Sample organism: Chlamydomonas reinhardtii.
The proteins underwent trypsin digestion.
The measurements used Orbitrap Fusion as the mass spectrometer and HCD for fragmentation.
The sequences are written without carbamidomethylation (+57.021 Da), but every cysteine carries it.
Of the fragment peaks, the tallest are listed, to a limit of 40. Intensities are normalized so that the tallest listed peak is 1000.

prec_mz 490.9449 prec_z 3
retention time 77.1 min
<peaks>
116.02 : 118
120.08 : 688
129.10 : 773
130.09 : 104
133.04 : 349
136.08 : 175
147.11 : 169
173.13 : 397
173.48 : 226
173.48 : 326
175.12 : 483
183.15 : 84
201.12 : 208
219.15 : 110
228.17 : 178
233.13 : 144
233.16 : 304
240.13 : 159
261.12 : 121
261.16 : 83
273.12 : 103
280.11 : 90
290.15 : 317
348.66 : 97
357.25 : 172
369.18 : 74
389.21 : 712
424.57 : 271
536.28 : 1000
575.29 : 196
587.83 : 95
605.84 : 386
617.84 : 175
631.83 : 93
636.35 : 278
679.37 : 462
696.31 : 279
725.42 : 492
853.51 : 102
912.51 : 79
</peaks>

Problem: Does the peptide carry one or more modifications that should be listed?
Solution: No modification to report.

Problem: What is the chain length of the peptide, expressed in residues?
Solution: A total of 13 residues.

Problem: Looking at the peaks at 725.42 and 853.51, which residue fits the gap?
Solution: The peaks are 128.09 apart, matching lysine (K) with residue mass 128.09.

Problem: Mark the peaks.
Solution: 147.11 [y1] | 357.25 [y3] | 725.42 [y7] | 853.51 [y8] | 605.84 [y11^2+] | 679.37 [y12^2+] | 261.16 [b2] | 129.10 [y1-18] | 130.09 [y1-17] | 233.16 [a2] | 240.13 [int PAA] | 369.18 [int PAAE] | 120.08 [imm F]

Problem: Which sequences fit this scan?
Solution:
- IFDLEKPAAEPLK, probability 99%

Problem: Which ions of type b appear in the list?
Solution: b2.